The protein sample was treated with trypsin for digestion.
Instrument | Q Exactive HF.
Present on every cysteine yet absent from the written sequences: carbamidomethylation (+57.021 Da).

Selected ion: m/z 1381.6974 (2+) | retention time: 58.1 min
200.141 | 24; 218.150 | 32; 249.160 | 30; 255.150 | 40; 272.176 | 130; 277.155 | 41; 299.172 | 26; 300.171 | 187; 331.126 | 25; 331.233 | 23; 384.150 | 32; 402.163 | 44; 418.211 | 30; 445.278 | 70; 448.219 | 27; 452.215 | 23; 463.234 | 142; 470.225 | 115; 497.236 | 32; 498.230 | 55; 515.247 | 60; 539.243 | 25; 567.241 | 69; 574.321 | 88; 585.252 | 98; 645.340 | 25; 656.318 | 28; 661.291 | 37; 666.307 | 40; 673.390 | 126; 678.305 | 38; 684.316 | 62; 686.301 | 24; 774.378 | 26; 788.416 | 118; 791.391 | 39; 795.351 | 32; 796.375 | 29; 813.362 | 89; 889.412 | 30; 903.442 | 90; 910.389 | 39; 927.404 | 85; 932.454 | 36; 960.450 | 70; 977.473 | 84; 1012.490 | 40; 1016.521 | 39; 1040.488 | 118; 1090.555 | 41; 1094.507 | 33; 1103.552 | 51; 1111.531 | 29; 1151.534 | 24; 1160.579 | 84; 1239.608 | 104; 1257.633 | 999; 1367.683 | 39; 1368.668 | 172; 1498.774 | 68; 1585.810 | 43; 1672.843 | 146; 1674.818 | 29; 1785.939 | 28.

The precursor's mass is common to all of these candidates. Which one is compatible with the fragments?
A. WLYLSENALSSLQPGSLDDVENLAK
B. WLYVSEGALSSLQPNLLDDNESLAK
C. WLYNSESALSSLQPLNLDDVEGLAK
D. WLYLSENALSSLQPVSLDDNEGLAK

(A)
Match counts for b and y ions: 19 for A, 4 for B, 5 for C and 12 for D.

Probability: 99%
Peak identities:
200.141	y2-H2O
218.150	y2
249.160	internal LY-CO
272.176	a2
277.155	internal LY
299.172	internal NAL
300.171	b2
331.126	internal SEN
331.233	y3
402.163	internal SENA
445.278	y4
463.234	b3
470.225	internal PGSLD
574.321	y5
585.252	internal PGSLDD
645.340	b5-H2O
673.390	y6
774.378	b6-H2O
788.416	y7
889.412	b7-NH3
903.442	y8
960.450	b8-NH3
977.473	b8
1016.521	y9
1090.555	b9
1103.552	y10
1160.579	y11
1257.633	y12
1367.683	y13-H2O
1368.668	y13-NH3
1498.774	y14
1585.810	y15
1672.843	y16
1785.939	y17